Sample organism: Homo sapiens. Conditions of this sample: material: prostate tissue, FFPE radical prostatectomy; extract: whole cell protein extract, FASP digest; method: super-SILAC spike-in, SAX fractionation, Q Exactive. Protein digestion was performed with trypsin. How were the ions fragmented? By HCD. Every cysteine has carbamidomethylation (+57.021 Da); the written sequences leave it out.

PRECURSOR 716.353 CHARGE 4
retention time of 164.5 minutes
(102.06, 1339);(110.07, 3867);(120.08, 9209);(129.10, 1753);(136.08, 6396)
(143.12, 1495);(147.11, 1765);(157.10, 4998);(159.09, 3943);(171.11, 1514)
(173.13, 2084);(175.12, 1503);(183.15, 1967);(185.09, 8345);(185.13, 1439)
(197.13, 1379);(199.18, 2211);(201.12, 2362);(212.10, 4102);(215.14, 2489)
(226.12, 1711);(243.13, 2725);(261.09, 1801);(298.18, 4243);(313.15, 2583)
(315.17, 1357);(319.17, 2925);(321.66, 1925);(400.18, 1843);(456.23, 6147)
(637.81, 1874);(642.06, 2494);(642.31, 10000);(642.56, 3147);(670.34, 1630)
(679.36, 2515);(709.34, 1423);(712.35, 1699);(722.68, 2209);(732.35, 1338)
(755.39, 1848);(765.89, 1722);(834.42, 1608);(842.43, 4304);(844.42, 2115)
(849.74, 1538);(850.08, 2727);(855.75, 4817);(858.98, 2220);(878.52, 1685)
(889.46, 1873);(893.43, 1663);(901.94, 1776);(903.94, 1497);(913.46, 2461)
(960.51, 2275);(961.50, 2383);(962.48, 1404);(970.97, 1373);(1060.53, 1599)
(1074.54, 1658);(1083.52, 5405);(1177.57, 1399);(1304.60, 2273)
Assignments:
175.12,y1+ +R
319.17,y3+ +SG
456.23,y4+ +H
642.31,y5+ +W
321.66,y5++
755.39,y6+ +L
842.43,y7+ +S
913.46,y8+ +A
1060.53,y9+ +F
1304.60,y11+ +ED
709.34,y12++ +I
765.89,y13++ +L
834.42,y14++ +H
970.97,y17++ +GTN(deam)
1083.52,y19++ +PQ
722.68,y19+++
1177.57,y21++ +TS
855.75,y23+++ +PN
642.06,y23++++
893.43,y24+++ +L
185.09,b2+ +SP
298.18,b3+ +L
844.42,b16++
901.94,b17++ +D
157.10,a2+
173.13,internal SL-CO
201.12,internal SL
212.10,internal PN
215.14,internal IE-CO
226.12,internal PQ
243.13,internal IE
313.15,internal PNT
400.18,internal PNTS
102.06,imm. E
110.07,imm. H
120.08,imm. F
159.09,imm. W
Possible sequences:
  SPLPNTSPQGTN(deam)HLIEDFASLWHSGR (90%)
  SPLPNTSPQ(deam)GTNHLIEDFASLWHSGR (5%)
The peaks do not settle the modification site.
Mods: deamidation on N12 | Backbone bonds with an ion: 18 of 25 | Protein match: Protein prune homolog 2 (PRUNE2, Q8WUY3) | Residues: 748-773 | Organism: Homo sapiens